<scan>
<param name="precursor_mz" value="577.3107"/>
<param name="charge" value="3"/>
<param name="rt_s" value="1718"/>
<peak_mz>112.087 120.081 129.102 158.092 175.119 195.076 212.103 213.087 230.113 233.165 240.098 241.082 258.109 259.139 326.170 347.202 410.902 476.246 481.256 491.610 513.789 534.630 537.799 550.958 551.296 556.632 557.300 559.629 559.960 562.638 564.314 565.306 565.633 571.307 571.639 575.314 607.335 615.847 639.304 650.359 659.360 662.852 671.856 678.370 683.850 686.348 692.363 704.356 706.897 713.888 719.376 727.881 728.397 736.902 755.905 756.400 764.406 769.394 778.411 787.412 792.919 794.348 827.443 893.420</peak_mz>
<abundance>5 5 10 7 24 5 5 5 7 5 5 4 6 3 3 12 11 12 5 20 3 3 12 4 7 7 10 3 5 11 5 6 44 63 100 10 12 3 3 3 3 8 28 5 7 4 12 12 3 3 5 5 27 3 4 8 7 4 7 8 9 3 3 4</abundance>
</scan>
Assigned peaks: y1+ +R = 175.119; y3+ +AT = 347.202; y4+ +E = 476.246; y5+ +V = 575.314; y6+ +E = 704.356; y8++ +TR = 481.256; y9++ +L = 537.799; y10++ +R = 615.847; y12++ +IE = 736.902; y12+++ = 491.610; b2+ +QE = 258.109; b8++ = 513.789; b11++ +EVE = 692.363; b12++ +A = 727.881; b13++ +T = 778.411; y1-NH3+ = 158.092; y2-NH3+ = 259.139; y5-H2O+ = 557.300; y6-H2O+ = 686.348; y10-NH3++ = 607.335; y11-NH3++ = 671.856; y12-NH3++ = 728.397; y13-NH3++ = 792.919; b2-H2O+ = 240.098; b2-NH3+ = 241.082; b5-NH3+ = 639.304; b11-NH3++ = 683.850; b12-NH3++ = 719.376; b13-H2O++ = 769.394; a2+ = 230.113; precursor-H2O+++ = 571.307; precursor-NH3+++ = 571.639; R-NH3 immonium = 112.087
Interpretation: QEIERLTREVEATR (prob. 99%)
Explained intensity: 69%
Neutral mass: 1728.910 Da

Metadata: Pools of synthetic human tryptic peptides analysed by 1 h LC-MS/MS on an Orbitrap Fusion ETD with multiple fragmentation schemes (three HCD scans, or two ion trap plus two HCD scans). Experimental condition: run type: standard. Tandem mass spectra were obtained by HCD. Material: synthetic peptides.